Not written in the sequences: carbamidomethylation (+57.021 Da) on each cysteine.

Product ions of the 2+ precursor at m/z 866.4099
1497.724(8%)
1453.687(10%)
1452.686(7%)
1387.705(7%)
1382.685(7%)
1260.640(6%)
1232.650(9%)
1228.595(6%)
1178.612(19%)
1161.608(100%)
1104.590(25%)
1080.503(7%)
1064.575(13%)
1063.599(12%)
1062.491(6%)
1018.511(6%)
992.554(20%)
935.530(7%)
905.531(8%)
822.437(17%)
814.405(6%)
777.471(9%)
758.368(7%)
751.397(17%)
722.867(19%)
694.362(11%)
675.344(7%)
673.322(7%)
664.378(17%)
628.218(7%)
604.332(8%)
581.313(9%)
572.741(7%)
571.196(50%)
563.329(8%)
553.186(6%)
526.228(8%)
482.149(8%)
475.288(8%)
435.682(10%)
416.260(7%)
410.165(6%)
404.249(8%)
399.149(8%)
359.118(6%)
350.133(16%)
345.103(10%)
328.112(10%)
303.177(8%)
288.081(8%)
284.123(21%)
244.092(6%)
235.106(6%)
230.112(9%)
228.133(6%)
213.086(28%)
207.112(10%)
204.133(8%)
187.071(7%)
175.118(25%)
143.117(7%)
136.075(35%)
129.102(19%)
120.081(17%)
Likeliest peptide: unidentified

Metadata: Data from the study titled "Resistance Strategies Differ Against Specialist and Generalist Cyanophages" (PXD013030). For digestion, trypsin was used. Fragmentation was carried out by HCD, with Q Exactive as the instrument.